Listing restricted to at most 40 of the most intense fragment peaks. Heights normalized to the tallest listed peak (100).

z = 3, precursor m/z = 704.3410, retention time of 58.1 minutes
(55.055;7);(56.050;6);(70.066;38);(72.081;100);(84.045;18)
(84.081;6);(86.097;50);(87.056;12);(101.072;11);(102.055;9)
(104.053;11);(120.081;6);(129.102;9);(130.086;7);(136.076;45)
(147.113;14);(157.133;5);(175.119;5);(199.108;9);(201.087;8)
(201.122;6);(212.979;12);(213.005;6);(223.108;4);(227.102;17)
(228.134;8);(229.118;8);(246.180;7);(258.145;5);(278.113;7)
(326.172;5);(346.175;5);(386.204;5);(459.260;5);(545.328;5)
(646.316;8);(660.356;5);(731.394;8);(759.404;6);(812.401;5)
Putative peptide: TPFIGNQVSYNMLNQEQK
Match probability: 70%
Alternatives: another sequence or form, probability 30%
Observed mass: 2110.001 Da
Fragment matches: immonium V = 72.081, immonium L/I = 86.097, immonium Y = 136.076, immonium P = 70.066, immonium E-H2O = 84.045, y(1) = 147.113, immonium N = 87.056, immonium M = 104.053, immonium Q = 101.072, immonium E = 102.055, b(2) = 199.108, y(1)-H2O = 129.102, internal QV = 228.134, y(5) = 646.316, y(1)-NH3 = 130.086, internal YN = 278.113, immonium K-NH3 = 84.081, y(6) = 759.404, immonium F = 120.081, y(3)-H2O = 386.204, b(3) = 346.175, y(2)-NH3 = 258.145, b(4) = 459.260

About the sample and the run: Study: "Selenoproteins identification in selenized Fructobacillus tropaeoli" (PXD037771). Species sampled: Fructobacillus tropaeoli. Recorded for this sample: strain: CRL 2034; material: cell-free extract; medium: MRSf; time: 24 h growth; extract: size-exclusion chromatography selenium peak fraction, trypsin digest. The proteins had been digested by trypsin. Which instrument and fragmentation? Q Exactive HF and HCD.